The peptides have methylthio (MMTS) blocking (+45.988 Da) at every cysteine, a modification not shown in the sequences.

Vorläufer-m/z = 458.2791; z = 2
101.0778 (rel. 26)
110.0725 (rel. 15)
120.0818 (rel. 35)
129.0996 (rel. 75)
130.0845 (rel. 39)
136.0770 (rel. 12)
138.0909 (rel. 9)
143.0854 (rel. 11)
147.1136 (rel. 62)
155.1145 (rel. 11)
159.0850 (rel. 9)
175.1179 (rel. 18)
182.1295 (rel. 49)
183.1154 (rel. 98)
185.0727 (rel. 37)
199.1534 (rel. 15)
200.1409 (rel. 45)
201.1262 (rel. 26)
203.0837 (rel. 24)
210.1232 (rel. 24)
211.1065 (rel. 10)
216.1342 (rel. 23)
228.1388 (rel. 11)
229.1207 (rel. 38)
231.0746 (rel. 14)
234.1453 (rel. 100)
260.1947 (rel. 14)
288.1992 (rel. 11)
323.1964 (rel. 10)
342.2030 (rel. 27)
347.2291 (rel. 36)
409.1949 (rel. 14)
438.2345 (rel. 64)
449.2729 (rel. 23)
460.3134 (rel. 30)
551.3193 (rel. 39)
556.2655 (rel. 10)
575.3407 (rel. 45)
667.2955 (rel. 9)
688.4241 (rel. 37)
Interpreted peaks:
147.11: y1 +K
234.15: y2 +S
347.23: y3 +I
460.31: y4 +I
575.34: y5 +D
688.42: y6 +L
130.08: y1-17
216.13: y2-18
210.12: b2-18
211.11: b2-17
438.23: b4-18
551.32: b5-18
200.14: a2
449.27: prec-18^2
229.12: int. LD
342.20: int. LDI
Top hit: QVLDIISK (prob. 99%)
Mods: none; Chemical formula: C41H74N10O13; Monoisotopic mass: 914.5437 Da; Cleavages seen: 6 of 7; Precursor neutral mass: 914.544 Da; Residues the ladder does not order: Q1-V2

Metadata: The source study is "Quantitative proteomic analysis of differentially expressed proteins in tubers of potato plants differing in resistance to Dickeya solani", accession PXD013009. Species: Solanum tuberosum. Recorded for this sample: material: tuber tissue. The proteins had been digested by trypsin. Instrument: Q Exactive.